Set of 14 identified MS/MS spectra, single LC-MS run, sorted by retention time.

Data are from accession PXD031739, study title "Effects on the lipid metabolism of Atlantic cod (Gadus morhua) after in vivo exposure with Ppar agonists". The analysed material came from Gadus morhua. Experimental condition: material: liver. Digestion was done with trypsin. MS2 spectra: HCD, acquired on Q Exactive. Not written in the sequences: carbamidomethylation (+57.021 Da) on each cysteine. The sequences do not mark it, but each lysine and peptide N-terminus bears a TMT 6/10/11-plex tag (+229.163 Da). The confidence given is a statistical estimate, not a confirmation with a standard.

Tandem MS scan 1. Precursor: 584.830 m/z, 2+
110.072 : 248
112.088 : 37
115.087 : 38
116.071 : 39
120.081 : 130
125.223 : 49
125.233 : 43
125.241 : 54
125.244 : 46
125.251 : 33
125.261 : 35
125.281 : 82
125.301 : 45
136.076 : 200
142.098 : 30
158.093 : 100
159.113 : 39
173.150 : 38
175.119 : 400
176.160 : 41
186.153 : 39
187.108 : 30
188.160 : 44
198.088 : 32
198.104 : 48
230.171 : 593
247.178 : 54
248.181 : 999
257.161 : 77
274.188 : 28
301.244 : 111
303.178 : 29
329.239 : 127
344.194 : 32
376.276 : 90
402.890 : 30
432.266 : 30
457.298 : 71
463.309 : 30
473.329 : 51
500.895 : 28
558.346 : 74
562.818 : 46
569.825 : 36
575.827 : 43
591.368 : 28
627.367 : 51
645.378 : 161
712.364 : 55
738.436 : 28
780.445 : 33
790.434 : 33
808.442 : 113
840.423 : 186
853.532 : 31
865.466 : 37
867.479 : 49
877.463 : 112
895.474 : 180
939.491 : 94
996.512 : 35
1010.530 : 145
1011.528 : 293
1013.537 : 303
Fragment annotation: y1 = 175.119, y2 = 274.188, y6 = 712.364, y7 = 840.423, b1 = 329.239, b2 = 457.298, b3 = 558.346, b4 = 645.378, b5 = 808.442, b6 = 895.474, y1-NH3 = 158.093, y2-NH3 = 257.161, y3-NH3 = 344.194, b4-H2O = 627.367, b5-H2O = 790.434, b6-H2O = 877.463, a1 = 301.244, a5 = 780.445, a6 = 867.479, prec-H2O++ = 575.827, imm(R-NH3) = 112.088, imm(Y) = 136.076, cleaved tag = 230.171
Shortlist:
  VQTSYSVR | 99%
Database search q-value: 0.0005
Order not fixed by the main ion series: none

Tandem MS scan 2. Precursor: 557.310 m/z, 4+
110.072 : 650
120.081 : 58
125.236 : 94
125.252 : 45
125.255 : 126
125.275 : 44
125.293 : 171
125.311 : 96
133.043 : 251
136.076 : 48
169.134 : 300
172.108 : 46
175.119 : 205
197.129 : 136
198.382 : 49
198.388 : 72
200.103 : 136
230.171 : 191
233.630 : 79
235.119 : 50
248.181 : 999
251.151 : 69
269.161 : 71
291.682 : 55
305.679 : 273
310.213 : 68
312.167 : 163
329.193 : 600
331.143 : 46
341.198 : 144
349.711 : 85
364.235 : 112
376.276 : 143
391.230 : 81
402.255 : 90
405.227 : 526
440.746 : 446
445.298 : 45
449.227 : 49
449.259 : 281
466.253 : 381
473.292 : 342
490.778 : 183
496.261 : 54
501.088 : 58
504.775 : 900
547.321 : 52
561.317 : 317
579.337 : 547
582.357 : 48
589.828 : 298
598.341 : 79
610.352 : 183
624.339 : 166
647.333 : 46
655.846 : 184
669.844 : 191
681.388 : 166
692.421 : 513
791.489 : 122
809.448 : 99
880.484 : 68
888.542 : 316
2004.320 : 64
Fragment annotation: y1 = 175.119, y3 = 329.193, y4 = 466.253, y4++ = 233.630, y5 = 579.337, y6 = 692.421, y7 = 791.489, y8 = 888.542, b2 = 402.255, b3 = 473.292, b4 = 610.352, b4++ = 305.679, b5 = 681.388, b5++ = 341.198, b6 = 809.448, b6++ = 405.227, b7 = 880.484, b7++ = 440.746, b8++ = 504.775, b9++ = 561.317, b10++ = 589.828, b11++ = 669.844, y3-NH3 = 312.167, y4-NH3 = 449.227, b8-NH3++ = 496.261, a3 = 445.298, a4 = 582.357, int PV-CO = 169.134, int AQ-CO = 172.108, int PV = 197.129, int AQ = 200.103, int HP = 235.119, int IH = 251.151, int PVI = 310.213, int LGC = 331.143, int IIH = 364.235, imm(H) = 110.072, imm(C(cam)) = 133.043, cleaved tag = 230.171
Shortlist:
  ATAHAQAQLGCPVIIHPGR | 99%
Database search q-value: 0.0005
Order not fixed by the main ion series: A1-T2, P17-G18

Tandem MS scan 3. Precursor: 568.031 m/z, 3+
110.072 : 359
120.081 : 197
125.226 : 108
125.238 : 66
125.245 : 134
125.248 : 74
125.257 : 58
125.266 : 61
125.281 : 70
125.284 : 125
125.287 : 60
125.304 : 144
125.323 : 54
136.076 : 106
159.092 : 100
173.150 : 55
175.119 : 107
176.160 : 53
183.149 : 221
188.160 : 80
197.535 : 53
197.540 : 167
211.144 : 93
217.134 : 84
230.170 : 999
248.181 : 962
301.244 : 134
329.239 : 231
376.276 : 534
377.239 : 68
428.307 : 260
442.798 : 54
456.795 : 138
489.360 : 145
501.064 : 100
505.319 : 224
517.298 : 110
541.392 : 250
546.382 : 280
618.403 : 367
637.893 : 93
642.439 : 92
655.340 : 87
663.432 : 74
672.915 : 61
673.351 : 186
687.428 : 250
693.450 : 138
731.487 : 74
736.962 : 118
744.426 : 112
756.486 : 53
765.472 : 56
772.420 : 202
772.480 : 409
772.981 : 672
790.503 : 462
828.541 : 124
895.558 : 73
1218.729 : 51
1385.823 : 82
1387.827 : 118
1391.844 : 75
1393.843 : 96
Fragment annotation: y1 = 376.276, y2 = 489.360, y3 = 546.382, y4 = 693.450, y5 = 790.503, y9++ = 637.893, y10++ = 687.428, b1 = 329.239, b2 = 428.307, b3 = 541.392, b4 = 642.439, b5 = 756.486, b6++ = 456.795, b7++ = 505.319, b6-NH3 = 895.558, a1 = 301.244, imm(F) = 120.081, cleaved tag = 230.170
Shortlist:
  VVITNRPFGIK | 99%
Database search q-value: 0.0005
Order not fixed by the main ion series: none

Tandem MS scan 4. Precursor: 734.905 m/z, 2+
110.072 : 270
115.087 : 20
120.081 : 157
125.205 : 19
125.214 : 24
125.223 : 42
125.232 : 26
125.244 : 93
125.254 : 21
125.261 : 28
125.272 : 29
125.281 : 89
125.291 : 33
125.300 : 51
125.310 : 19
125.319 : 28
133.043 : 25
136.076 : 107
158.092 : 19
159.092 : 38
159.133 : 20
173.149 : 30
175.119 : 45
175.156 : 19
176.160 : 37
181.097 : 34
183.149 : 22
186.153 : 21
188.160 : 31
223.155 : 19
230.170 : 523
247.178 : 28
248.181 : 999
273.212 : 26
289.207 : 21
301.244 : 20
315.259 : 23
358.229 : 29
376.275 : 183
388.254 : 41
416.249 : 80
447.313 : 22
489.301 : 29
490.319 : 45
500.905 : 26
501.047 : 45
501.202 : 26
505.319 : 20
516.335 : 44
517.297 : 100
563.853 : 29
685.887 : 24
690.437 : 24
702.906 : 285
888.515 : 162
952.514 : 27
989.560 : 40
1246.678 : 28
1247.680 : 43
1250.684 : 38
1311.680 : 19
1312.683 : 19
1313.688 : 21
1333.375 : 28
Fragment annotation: y1 = 376.275, y6 = 952.514, b1 = 416.249, b2 = 517.297, y3-CH4SO = 516.335, y6-CH4SO = 888.515, y7-CH4SO = 989.560, a1 = 388.254, a2 = 489.301, prec-CH4SO++ = 702.906, imm(F) = 120.081, imm(W) = 159.092, cleaved tag = 230.170
Shortlist:
  WTPFQGM[Oxidation]K | 90%
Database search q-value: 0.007
Order not fixed by the main ion series: P3-M7

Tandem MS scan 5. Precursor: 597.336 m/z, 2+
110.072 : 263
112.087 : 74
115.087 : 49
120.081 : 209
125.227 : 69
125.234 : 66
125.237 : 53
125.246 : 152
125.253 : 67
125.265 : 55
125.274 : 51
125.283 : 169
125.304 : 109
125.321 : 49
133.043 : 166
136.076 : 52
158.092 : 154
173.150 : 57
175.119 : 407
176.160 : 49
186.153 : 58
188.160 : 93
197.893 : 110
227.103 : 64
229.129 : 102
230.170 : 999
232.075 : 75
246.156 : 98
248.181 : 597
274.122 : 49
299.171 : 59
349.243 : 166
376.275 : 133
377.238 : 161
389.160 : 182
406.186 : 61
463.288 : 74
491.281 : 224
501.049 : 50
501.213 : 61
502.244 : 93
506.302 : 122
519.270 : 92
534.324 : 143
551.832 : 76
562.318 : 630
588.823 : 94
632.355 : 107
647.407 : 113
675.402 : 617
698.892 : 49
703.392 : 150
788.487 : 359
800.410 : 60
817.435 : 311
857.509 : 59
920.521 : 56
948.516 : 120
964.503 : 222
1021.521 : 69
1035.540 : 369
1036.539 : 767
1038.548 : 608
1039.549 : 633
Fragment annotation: y1 = 175.119, y2 = 246.156, y3 = 406.186, y4 = 519.270, y5 = 632.355, y6 = 703.392, y7 = 817.435, b1 = 377.238, b2 = 491.281, b3 = 562.318, b4 = 675.402, b5 = 788.487, b6 = 948.516, y1-NH3 = 158.092, y2-NH3 = 229.129, y3-NH3 = 389.160, y4-NH3 = 502.244, y7-NH3 = 800.410, a1 = 349.243, a2 = 463.288, a3 = 534.324, a4 = 647.407, a6 = 920.521, prec-NH3++ = 588.823, int NAI = 299.171, imm(R-NH3) = 112.087, imm(F) = 120.081, imm(C(cam)) = 133.043, cleaved tag = 230.170
Shortlist:
  FNAILCAR | 99%
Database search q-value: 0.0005
Order not fixed by the main ion series: none

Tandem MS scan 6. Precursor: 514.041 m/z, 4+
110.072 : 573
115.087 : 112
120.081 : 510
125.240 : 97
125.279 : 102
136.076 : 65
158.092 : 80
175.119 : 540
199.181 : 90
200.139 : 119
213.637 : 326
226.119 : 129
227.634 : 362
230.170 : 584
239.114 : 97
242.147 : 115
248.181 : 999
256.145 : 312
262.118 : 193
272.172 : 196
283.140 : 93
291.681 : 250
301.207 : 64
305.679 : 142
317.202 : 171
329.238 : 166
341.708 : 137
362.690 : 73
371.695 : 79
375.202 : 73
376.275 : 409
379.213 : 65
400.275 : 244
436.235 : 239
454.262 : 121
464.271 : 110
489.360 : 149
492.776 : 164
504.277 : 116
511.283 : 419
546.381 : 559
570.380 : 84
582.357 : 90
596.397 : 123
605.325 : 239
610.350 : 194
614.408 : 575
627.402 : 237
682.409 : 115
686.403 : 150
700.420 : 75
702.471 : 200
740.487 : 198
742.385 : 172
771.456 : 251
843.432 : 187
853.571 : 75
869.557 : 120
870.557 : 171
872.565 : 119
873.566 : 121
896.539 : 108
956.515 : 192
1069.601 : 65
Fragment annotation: y1 = 175.119, y4 = 504.277, y5 = 605.325, y6 = 742.385, y6++ = 371.695, y7 = 843.432, y8 = 956.515, y9 = 1069.601, b1 = 317.202, b2 = 454.262, b2++ = 227.634, b3 = 511.283, b3++ = 256.145, b4 = 610.350, b4++ = 305.679, b5++ = 379.213, b6++ = 436.235, b7++ = 492.776, y1-NH3 = 158.092, y6-H2O++ = 362.690, a4 = 582.357, int FNL = 375.202, imm(H) = 110.072, imm(F) = 120.081, cleaved tag = 230.170
Shortlist:
  SHGVFNLILTHTLTDR | 99%
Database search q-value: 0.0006
Order not fixed by the main ion series: L13-D15

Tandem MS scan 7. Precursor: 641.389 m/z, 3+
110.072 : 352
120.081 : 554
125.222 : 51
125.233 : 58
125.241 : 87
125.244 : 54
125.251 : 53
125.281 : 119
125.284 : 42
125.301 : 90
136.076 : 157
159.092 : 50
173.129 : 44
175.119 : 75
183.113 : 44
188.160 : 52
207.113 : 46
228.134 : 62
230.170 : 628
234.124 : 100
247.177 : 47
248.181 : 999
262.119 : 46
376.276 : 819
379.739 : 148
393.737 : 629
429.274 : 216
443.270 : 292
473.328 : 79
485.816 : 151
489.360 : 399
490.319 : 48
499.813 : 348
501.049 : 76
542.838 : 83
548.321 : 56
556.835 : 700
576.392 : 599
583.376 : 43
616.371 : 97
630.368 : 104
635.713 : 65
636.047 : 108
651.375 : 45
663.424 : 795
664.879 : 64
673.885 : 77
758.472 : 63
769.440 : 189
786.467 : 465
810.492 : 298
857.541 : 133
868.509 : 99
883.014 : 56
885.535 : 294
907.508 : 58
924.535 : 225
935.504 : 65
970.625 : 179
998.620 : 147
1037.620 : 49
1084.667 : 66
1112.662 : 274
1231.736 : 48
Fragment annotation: y1 = 376.276, y2 = 489.360, y3 = 576.392, y4 = 663.424, y5 = 810.492, y6 = 924.535, y7 = 1037.620, b5 = 786.467, b5++ = 393.737, b6 = 885.535, b6++ = 443.270, b7 = 998.620, b7++ = 499.813, b8 = 1112.662, b8++ = 556.835, b9++ = 630.368, b10++ = 673.885, y6-NH3 = 907.508, b3-NH3 = 583.376, b5-NH3 = 769.440, b6-NH3 = 868.509, b8-NH3++ = 548.321, b10-H2O++ = 664.879, a5 = 758.472, a6 = 857.541, a7 = 970.625, a8 = 1084.667, prec-NH3+++ = 635.713, int LN = 228.134, int NF-CO = 234.124, int NF = 262.119, imm(F) = 120.081, cleaved tag = 230.170, prec-NH3+++ isotope = 636.047
Shortlist:
  RLTGEVLNFSSLK | 99%
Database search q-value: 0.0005
Order not fixed by the main ion series: R1-E5

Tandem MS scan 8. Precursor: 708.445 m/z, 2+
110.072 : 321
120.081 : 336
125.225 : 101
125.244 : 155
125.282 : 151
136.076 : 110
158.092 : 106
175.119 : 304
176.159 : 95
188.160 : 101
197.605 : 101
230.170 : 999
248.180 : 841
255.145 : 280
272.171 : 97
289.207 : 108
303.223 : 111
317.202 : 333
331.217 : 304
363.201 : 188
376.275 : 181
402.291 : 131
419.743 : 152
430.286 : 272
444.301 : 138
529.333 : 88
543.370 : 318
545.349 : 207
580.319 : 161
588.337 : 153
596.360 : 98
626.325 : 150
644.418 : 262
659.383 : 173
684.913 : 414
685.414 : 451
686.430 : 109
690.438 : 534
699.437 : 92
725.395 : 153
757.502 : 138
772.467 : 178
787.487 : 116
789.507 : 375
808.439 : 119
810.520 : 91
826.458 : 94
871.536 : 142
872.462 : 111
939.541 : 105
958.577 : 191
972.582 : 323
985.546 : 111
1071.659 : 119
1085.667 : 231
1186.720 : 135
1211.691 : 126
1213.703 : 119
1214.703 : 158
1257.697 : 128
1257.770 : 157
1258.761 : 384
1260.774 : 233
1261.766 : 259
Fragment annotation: y1 = 175.119, y7 = 659.383, y8 = 772.467, y9 = 871.536, y10 = 972.582, y11 = 1085.667, b1 = 331.217, b2 = 444.301, b3 = 545.349, b4 = 644.418, b5 = 757.502, b8 = 958.577, b9 = 1071.659, y1-NH3 = 158.092, a1 = 303.223, prec-H2O++ = 699.437, cleaved tag = 230.170
Shortlist:
  TITVIGSGLIGR | 99%
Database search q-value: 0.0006
Order not fixed by the main ion series: G6-G8, I10-G11

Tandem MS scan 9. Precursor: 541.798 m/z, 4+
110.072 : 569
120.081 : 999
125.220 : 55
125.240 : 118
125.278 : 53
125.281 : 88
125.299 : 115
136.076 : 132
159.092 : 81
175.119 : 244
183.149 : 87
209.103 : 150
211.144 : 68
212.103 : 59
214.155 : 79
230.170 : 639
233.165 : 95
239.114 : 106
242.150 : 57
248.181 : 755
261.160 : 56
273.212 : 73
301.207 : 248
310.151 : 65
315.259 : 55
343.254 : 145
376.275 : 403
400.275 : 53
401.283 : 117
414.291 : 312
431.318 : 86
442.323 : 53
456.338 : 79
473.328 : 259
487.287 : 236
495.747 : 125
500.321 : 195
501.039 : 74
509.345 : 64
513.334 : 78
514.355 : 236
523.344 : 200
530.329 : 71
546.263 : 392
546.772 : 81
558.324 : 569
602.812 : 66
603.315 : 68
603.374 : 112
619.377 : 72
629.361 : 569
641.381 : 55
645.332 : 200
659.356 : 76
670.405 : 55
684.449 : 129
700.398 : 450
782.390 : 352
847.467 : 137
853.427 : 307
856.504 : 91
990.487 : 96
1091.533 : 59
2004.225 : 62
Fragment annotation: y1 = 175.119, y5 = 546.263, y6 = 645.332, y7 = 782.390, y8 = 853.427, y9 = 990.487, y9++ = 495.747, y10 = 1091.533, y11++ = 602.812, y12++ = 659.356, b1 = 301.207, b2 = 487.287, b3 = 558.324, b4 = 629.361, b5 = 700.398, b6 = 847.467, a1 = 273.212, a3 = 530.329, int HA = 209.103, int FL-CO = 233.165, int TH = 239.114, int FL = 261.160, int THA = 310.151, imm(H) = 110.072, imm(F) = 120.081, imm(W) = 159.092, cleaved tag = 230.170, y11++ isotope = 603.315
Shortlist:
  AWAAAFLLTHAHVGAQDR | 99%
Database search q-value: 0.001
Order not fixed by the main ion series: G14-D17

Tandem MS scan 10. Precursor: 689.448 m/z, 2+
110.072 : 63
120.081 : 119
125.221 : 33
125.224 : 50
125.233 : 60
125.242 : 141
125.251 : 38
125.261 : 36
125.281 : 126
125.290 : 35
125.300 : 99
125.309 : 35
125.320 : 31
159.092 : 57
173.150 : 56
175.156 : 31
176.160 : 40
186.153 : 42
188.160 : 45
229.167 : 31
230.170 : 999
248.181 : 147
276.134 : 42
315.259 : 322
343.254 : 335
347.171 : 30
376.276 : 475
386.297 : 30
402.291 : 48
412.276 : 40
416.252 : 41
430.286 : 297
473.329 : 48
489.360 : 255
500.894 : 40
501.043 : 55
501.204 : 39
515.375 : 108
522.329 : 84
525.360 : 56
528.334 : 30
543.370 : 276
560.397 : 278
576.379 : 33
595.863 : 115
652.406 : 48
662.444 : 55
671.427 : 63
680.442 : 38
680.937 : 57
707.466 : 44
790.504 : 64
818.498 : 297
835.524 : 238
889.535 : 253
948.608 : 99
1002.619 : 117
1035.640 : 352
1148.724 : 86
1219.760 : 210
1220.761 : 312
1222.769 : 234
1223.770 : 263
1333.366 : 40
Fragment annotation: y1 = 376.276, y2 = 489.360, y3 = 560.397, y5 = 835.524, y6 = 948.608, y7 = 1035.640, b1 = 343.254, b2 = 430.286, b3 = 543.370, b5 = 818.498, b6 = 889.535, b7 = 1002.619, y4-NH3 = 671.427, b2-H2O = 412.276, b3-H2O = 525.360, a1 = 315.259, a2 = 402.291, a3 = 515.375, a5 = 790.504, prec-H2O++ = 680.442, prec-NH3++ = 680.937, int FQ = 276.134, int FQA = 347.171, imm(F) = 120.081, cleaved tag = 230.170
Shortlist:
  ISLFQALK | 99%
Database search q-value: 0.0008
Order not fixed by the main ion series: F4-Q5

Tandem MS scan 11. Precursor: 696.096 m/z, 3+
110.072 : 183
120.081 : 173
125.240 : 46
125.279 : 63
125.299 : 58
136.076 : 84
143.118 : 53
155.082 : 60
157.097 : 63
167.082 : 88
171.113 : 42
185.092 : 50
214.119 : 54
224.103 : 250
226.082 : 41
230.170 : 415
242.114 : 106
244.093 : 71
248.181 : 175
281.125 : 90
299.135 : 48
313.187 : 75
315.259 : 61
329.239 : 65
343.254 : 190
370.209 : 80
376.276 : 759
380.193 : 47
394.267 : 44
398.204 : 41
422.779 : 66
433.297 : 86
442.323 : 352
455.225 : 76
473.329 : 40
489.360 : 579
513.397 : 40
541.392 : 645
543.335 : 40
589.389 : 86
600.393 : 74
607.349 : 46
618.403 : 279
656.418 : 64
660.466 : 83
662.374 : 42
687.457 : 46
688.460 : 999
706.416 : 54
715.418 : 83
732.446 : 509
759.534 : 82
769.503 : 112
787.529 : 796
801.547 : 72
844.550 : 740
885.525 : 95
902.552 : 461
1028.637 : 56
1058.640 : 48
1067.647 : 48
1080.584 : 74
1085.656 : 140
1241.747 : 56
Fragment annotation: y1 = 376.276, y2 = 489.360, y3 = 618.403, y4 = 732.446, y6 = 902.552, y8 = 1058.640, b1 = 343.254, b2 = 442.323, b3 = 541.392, b4 = 688.460, b5 = 787.529, b6 = 844.550, b8 = 1028.637, b9 = 1085.656, b11 = 1241.747, y3-H2O = 600.393, y4-NH3 = 715.418, y6-NH3 = 885.525, b9-H2O = 1067.647, a1 = 315.259, a3 = 513.397, a4 = 660.466, a5 = 759.534, int GL-CO = 143.118, int GP = 155.082, int VG = 157.097, int PS-H2O = 167.082, int GL = 171.113, int PS = 185.092, int GVG = 214.119, int GPS-H2O = 224.103, int NE-H2O = 226.082, int GPS = 242.114, int NE = 244.093, int GPSG = 299.135, int PSGVG = 398.204, imm(F) = 120.081, cleaved tag = 230.170
Shortlist:
  LVVFVGPSGVGLNELK | 99%
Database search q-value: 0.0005
Order not fixed by the main ion series: P7-S8
Looks chimeric with: LAELLHVPVYLYGAAAR, 3+, precursor 695.74. Ions: b3 = 543.335, b4 = 656.418, b5 = 769.503, y10 = 1080.584

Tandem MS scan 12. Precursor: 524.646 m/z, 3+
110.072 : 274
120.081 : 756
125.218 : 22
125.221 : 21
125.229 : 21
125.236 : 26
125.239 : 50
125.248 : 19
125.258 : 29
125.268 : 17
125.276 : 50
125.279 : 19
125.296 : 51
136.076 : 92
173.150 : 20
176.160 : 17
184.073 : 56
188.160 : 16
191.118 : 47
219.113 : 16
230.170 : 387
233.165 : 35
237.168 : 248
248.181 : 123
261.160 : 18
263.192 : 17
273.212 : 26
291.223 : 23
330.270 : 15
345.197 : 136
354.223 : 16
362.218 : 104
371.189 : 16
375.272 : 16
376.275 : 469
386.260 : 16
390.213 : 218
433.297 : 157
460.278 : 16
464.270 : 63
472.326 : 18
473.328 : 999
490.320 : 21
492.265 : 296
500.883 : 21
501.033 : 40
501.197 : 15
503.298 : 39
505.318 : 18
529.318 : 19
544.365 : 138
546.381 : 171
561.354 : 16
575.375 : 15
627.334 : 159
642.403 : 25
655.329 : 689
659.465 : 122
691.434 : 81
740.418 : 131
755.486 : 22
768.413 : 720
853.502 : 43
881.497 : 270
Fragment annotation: y1 = 376.275, y2 = 473.328, y2++ = 237.168, y3 = 544.365, y4 = 691.434, b1 = 345.197, b2 = 492.265, b3 = 655.329, b4 = 768.413, b5 = 881.497, a2 = 464.270, a3 = 627.334, a4 = 740.418, a5 = 853.502, int FA-CO = 191.118, int FA = 219.113, int LF-CO = 233.165, int LF = 261.160, imm(F) = 120.081, imm(Y) = 136.076, cleaved tag = 230.170
Shortlist:
  DFYLLFAPK | 99%
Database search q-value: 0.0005
Order not fixed by the main ion series: none

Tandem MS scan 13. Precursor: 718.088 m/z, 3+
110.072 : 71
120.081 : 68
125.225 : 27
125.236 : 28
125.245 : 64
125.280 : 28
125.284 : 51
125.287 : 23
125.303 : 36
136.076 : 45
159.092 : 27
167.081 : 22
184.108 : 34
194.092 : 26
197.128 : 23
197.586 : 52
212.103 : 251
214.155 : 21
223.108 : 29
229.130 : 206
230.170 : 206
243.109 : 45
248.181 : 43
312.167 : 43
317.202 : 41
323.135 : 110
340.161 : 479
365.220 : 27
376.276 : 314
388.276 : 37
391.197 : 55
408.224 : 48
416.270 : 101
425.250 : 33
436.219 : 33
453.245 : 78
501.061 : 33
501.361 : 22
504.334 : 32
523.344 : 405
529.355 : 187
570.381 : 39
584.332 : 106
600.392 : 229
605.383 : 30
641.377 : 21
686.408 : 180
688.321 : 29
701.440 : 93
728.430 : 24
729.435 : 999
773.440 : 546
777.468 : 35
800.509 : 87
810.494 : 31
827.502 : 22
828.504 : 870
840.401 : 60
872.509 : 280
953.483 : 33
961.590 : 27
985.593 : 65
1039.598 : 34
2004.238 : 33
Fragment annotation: y1 = 376.276, y2 = 523.344, y3 = 686.408, y4 = 773.440, y5 = 872.509, y6 = 985.593, b1 = 317.202, b2 = 416.270, b3 = 529.355, b4 = 600.392, b5 = 729.435, b6 = 828.504, b8 = 1039.598, b6-H2O = 810.494, a2 = 388.276, a3 = 501.361, a5 = 701.440, a6 = 800.509, int PN-CO = 184.108, int VP = 197.128, int PN = 212.103, int NQ = 243.109, int PNQ = 340.161, int PNQL = 453.245, imm(F) = 120.081, imm(Y) = 136.076, cleaved tag = 230.170
Shortlist:
  SVLAEVPNQLVSYFK | 99%
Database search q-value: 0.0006
Order not fixed by the main ion series: P7-N8

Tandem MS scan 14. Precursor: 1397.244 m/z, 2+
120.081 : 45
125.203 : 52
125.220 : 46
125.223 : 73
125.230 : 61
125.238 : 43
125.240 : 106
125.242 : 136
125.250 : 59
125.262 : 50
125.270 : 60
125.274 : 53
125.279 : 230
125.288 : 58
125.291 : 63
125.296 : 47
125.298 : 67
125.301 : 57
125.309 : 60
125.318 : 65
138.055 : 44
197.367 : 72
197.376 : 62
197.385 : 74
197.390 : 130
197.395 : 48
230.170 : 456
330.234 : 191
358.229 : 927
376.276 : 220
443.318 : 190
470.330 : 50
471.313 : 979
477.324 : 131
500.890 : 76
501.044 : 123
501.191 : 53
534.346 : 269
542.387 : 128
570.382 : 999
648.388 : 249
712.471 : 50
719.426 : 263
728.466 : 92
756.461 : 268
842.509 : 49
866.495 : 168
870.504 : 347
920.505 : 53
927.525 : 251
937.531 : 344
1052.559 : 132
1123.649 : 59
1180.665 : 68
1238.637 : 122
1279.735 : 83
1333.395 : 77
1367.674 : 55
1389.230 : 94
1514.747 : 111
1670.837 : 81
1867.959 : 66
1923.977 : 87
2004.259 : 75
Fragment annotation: y1 = 376.276, y2 = 477.324, y3 = 534.346, y4 = 648.388, y5 = 719.426, y6 = 866.495, y7 = 937.531, y8 = 1052.559, y9 = 1238.637, y10 = 1367.674, y11 = 1514.747, y13 = 1670.837, y16 = 1923.977, b1 = 358.229, b2 = 471.313, b3 = 570.382, b4 = 756.461, b5 = 870.504, b6 = 927.525, b8 = 1123.649, b9 = 1180.665, b10 = 1279.735, y7-NH3 = 920.505, a1 = 330.234, a2 = 443.318, a3 = 542.387, a4 = 728.466, a5 = 842.509, imm(F) = 120.081, cleaved tag = 230.170
Shortlist:
  QIVWNGPVGVFEWDAFANGTK | 99%
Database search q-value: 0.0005
Order not fixed by the main ion series: P7-V8